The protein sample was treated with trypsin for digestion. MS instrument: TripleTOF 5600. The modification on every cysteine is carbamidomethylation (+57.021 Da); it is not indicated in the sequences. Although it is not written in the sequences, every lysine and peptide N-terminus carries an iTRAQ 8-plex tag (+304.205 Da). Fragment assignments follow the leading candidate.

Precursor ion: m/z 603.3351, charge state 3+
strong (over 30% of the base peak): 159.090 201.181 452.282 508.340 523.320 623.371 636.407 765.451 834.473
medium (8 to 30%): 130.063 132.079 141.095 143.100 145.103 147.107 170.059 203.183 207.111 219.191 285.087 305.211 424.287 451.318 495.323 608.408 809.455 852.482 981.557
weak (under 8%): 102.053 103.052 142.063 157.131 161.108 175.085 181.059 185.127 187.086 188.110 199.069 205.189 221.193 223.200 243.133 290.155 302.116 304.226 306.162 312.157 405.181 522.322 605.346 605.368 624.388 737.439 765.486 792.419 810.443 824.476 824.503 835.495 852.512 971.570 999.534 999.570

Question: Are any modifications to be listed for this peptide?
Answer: No, none.

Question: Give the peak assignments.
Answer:
| m/z | ion |
|---|---|
| 451.318 | y1 |
| 508.340 | y2 |
| 623.371 | y3 |
| 809.455 | y4 |
| 452.282 | b1 |
| 523.320 | b2 |
| 636.407 | b3 |
| 765.451 | b4 |
| 852.482 | b5 |
| 999.534 | b6 |
| 605.346 | y3-H2O |
| 792.419 | y4-NH3 |
| 834.473 | b5-H2O |
| 424.287 | a1 |
| 495.323 | a2 |
| 608.408 | a3 |
| 243.133 | internal LE |
| 302.116 | internal WD |
| 159.090 | imm. W |

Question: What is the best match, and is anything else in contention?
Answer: FALESFWDGK
Reliability: 0.99

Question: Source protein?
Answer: 5-methyltetrahydropteroyltriglutamate--homocysteine S-methyltransferase (Ahy_B06g084100, A0A444YR86), residues 56 to 65 (shared; other genes: 1).